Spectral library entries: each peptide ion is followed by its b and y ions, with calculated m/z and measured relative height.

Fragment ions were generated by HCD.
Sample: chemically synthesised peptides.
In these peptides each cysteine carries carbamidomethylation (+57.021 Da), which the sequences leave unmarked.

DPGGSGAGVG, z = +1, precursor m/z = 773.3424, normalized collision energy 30
1. {232.13, 2} <y3>
2. {270.11, 1} <b3>
3. {327.13, 3} <b4>
4. {360.19, 3} <y5>
5. {414.16, 18} <b5>
6. {447.22, 5} <y6>
7. {471.18, 16} <b6>
8. {504.24, 4} <y7>
9. {542.22, 63} <b7>
10. {561.26, 7} <y8>
11. {599.24, 45} <b8>
12. {658.32, 8} <y9>
13. {698.31, 100} <b9>

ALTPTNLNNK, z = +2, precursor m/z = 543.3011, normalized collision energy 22
1. {185.13, 38} <b2>
2. {286.18, 46} <b3>
3. {375.20, 2} <y3>
4. {400.72, 60} <y7(2+)>
5. {451.24, 93} <y8(2+)>
6. {488.28, 1} <y4>
7. {507.78, 2} <y9(2+)>
8. {602.33, 2} <y5>
9. {703.37, 4} <y6>
10. {800.43, 100} <y7>
11. {901.47, 38} <y8>

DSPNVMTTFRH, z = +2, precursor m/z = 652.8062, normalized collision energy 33
1. {156.08, 100} <y1>
2. {203.07, 3} <b2>
3. {312.18, 6} <y2>
4. {414.16, 7} <b4>
5. {459.25, 5} <y3>
6. {503.25, 3} <y8(2+)>
7. {513.23, 6} <b5>
8. {551.78, 22} <y9(2+)>
9. {560.29, 8} <y4>
10. {661.34, 23} <y5>
11. {792.38, 35} <y6>
12. {891.45, 11} <y7>
13. {1005.49, 8} <y8>
14. {1102.55, 3} <y9>

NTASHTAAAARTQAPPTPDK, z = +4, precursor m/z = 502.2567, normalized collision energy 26
1. {147.11, 8} <y1>
2. {216.10, 19} <b2>
3. {327.68, 24} <y6(2+)>
4. {359.19, 20} <y3>
5. {460.24, 4} <y4>
6. {544.95, 16} <y16(3+)>
7. {557.29, 20} <y5>
8. {573.96, 27} <y17(3+)>
9. {577.29, 1} <b12(2+)>
10. {591.32, 10} <y11(2+)>
11. {597.64, 100} <y18(3+)>
12. {620.64, 1} <b19(3+)>
13. {626.84, 22} <y12(2+)>
14. {631.33, 41} <y19(3+)>
15. {641.32, 1} <b13(2+)>
16. {654.35, 16} <y6>
17. {662.35, 45} <y13(2+)>
18. {676.84, 8} <b14(2+)>
19. {697.87, 28} <y14(2+)>
20. {725.38, 1} <y7>
21. {748.40, 26} <y15(2+)>
22. {816.93, 2} <y16(2+)>

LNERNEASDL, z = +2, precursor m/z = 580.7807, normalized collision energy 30
1. {132.10, 59} <y1>
2. {228.13, 28} <b2>
3. {247.13, 100} <y2>
4. {334.16, 30} <y3>
5. {378.69, 23} <b6(2+)>
6. {414.20, 16} <b7(2+)>
7. {513.28, 15} <b4>
8. {515.23, 39} <b9(2+)>
9. {627.32, 10} <b5>
10. {756.36, 61} <b6>
11. {827.40, 98} <b7>
12. {914.43, 82} <b8>
13. {933.43, 24} <y8>
14. {1029.46, 83} <b9>
15. {1047.47, 25} <y9>

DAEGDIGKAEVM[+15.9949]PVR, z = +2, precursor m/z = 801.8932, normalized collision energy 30
1. {175.12, 19} <y1>
2. {187.07, 37} <b2>
3. {316.11, 33} <b3>
4. {371.24, 41} <y3>
5. {373.14, 14} <b4>
6. {473.26, 10} <y8(2+)>
7. {488.16, 78} <b5>
8. {501.77, 12} <y9(2+)>
9. {518.28, 13} <y4>
10. {558.32, 43} <y10(2+)>
11. {601.25, 24} <b6>
12. {615.83, 11} <y11(2+)>
13. {617.34, 22} <y5>
14. {644.34, 57} <y12(2+)>
15. {658.27, 7} <b7>
16. {708.86, 36} <y13(2+)>
17. {744.38, 49} <y14(2+)>
18. {746.39, 33} <y6>
19. {786.36, 4} <b8>
20. {817.42, 84} <y7>
21. {857.40, 15} <b9>
22. {945.52, 22} <y8>
23. {986.44, 15} <b10>
24. {1002.54, 100} <y9>
25. {1085.51, 13} <b11>
26. {1115.62, 18} <y10>
27. {1232.55, 8} <b12>
28. {1287.67, 10} <y12>

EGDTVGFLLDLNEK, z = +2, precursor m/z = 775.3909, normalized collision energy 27
1. {147.11, 3} <y1>
2. {187.07, 2} <b2>
3. {276.16, 4} <y2>
4. {302.10, 13} <b3>
5. {390.20, 17} <y3>
6. {403.15, 20} <b4>
7. {502.21, 14} <b5>
8. {503.28, 16} <y4>
9. {559.24, 4} <b6>
10. {574.32, 1} <y10(2+)>
11. {618.31, 25} <y5>
12. {706.30, 4} <b7>
13. {731.39, 28} <y6>
14. {819.39, 3} <b8>
15. {844.48, 31} <y7>
16. {932.47, 1} <b9>
17. {991.55, 17} <y8>
18. {1048.57, 100} <y9>
19. {1147.64, 15} <y10>
20. {1248.68, 5} <y11>
21. {1363.71, 1} <y12>

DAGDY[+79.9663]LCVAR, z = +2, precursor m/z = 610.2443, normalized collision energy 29
1. {175.12, 19} <y1>
2. {187.07, 42} <b2>
3. {244.09, 15} <b3>
4. {246.16, 50} <y2>
5. {345.22, 35} <y3>
6. {359.12, 11} <b4>
7. {431.19, 1} <y6(2+)>
8. {488.70, 18} <y7(2+)>
9. {505.26, 91} <y4>
10. {517.21, 100} <y8(2+)>
11. {552.73, 16} <y9(2+)>
12. {602.15, 11} <b5>
13. {618.34, 68} <y5>
14. {715.23, 4} <b6>
15. {861.37, 62} <y6>
16. {976.40, 37} <y7>
17. {1033.42, 90} <y8>

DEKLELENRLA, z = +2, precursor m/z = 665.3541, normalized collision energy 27
1. {203.14, 2} <y2>
2. {245.08, 7} <b2>
3. {359.24, 4} <y3>
4. {373.17, 16} <b3>
5. {473.28, 23} <y4>
6. {479.27, 1} <y8(2+)>
7. {486.26, 40} <b4>
8. {543.32, 79} <y9(2+)>
9. {564.29, 23} <b9(2+)>
10. {602.33, 33} <y5>
11. {607.84, 57} <y10(2+)>
12. {615.30, 22} <b5>
13. {620.83, 24} <b10(2+)>
14. {715.41, 53} <y6>
15. {728.38, 8} <b6>
16. {844.45, 100} <y7>
17. {857.43, 5} <b7>
18. {957.54, 88} <y8>
19. {971.47, 1} <b8>
20. {1085.63, 7} <y9>